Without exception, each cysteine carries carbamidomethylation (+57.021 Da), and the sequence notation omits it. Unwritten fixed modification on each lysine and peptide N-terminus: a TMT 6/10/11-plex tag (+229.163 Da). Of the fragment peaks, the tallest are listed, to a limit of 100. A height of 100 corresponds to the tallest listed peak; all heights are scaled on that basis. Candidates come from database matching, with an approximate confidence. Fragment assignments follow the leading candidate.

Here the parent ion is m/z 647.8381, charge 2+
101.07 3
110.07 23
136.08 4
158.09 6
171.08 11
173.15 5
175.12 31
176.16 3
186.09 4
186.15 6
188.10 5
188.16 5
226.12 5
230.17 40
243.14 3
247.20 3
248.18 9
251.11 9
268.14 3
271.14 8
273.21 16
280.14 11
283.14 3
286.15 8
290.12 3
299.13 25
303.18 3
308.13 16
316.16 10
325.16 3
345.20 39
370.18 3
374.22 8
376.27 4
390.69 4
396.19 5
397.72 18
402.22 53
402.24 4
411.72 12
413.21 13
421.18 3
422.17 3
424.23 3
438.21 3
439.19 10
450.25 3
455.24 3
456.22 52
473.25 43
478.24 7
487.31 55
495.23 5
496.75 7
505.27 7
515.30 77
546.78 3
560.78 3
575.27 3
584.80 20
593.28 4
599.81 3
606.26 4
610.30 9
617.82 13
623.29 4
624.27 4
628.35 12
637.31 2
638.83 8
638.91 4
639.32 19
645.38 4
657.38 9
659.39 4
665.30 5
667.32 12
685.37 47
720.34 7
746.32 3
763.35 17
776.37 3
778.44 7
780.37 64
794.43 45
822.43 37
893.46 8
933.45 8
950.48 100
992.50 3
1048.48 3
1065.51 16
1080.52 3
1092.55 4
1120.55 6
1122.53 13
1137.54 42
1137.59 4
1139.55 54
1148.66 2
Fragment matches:
950.48 y9
515.30 b3
780.37 y7
487.31 a3
402.22 b2
456.22 y4-NH3
685.37 b5
794.43 a6
473.25 y4
230.17 intact tag
345.20 b1
822.43 b6
175.12 y1
299.13 P(ox)GQ internal
110.07 immonium H
639.32 p-NH3++
763.35 y7-NH3
308.13 P(ox)GH internal
667.32 y6
411.72 b6++
628.35 b4
171.08 P(ox)G internal
657.38 a5
251.11 HP(ox) internal
610.30 y5
286.15 y2-NH3
638.83 p-H2O++
933.45 y9-NH3
893.46 y8
374.22 a2
496.75 b8++
158.09 y1-NH3
1120.55 b9
390.69 y7++
593.28 y5-NH3
186.09 GQ internal
606.26 P(ox)GHP(ox)GQ internal
560.78 b9++
992.50 b8
101.07 immonium Q
303.18 y2
421.18 P(ox)GHP(ox) internal
455.24 y4-H2O
Candidate: DGLP(ox)GHP(ox)GQR
Estimated probability: 75%

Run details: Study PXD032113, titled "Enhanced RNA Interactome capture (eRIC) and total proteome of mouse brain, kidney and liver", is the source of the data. Organism(s): Mus musculus. The sample: strain: C57BL/6J; genotype: wild type. Protein cleavage by trypsin. The instrument in this experiment was Orbitrap Fusion Lumos.